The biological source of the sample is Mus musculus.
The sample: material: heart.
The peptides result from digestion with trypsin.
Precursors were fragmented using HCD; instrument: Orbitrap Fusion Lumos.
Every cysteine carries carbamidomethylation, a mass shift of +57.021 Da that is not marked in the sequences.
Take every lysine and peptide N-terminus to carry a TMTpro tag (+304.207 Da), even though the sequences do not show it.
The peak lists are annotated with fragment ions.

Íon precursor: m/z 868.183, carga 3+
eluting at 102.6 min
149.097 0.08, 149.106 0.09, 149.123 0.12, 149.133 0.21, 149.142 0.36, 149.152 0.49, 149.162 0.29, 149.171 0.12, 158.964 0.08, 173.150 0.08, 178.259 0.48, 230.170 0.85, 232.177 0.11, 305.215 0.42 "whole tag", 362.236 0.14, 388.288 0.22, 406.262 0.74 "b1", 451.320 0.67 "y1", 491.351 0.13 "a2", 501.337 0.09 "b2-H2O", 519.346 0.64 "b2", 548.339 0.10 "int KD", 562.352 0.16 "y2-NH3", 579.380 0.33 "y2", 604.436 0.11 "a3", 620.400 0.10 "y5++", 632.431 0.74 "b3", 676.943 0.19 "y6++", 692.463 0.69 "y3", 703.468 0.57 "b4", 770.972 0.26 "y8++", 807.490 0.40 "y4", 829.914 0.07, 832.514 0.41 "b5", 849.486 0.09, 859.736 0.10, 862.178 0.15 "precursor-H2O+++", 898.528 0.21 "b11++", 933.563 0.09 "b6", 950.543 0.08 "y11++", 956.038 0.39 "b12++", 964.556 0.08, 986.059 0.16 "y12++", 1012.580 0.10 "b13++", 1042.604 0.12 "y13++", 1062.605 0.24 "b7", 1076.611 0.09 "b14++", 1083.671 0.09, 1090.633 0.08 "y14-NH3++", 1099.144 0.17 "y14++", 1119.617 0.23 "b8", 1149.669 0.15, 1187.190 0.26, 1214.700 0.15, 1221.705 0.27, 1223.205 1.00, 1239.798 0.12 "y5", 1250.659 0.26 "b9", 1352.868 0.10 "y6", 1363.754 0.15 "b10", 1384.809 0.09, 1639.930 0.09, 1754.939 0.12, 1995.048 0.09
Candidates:
  TILAETEGMLKDLQK [0.99]
Modifications: only the fixed ones | Calculated monoisotopic mass: 2601.5233 Da | Bonds covered: 14 of 14 | Observed mass: 2601.527 Da